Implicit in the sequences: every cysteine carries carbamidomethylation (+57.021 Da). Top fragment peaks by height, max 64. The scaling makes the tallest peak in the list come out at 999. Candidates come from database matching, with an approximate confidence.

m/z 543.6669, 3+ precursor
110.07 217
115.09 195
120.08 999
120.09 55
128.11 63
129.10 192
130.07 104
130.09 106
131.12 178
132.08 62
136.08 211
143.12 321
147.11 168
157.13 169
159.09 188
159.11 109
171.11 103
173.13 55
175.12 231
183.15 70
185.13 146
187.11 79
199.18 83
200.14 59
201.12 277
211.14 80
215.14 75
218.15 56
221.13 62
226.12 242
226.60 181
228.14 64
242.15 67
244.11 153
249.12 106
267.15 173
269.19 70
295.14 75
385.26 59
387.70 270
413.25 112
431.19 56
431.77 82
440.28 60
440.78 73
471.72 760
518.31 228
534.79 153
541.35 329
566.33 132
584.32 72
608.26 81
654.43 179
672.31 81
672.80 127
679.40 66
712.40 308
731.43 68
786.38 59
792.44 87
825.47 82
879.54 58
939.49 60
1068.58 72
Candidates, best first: {"LAPGVGLAAPQIGVPLR": "90%"}
Monoisotopic mass: 1627.9774 Da
Precursor error: +0.9 ppm
Matched intensity: 14%
Observed mass: 1627.979 Da
Fragment assignments: y1 at 175.12; y3 at 385.26; y5 at 541.35; y6 at 654.43; y8 at 879.54; y8 2+ at 440.28; b2 at 185.13; y8-NH3 2+ at 431.77; a2 at 157.13

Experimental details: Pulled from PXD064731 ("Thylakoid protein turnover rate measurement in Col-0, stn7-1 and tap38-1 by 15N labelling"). Taxonomy: Arabidopsis thaliana. Recorded for this sample: strain: Col-0; genotype: wild type; treatment: 15N metabolic labelling. Proteins were proteolysed with trypsin. The fragmentation method was HCD, and the measurements were made on Orbitrap Exploris 240.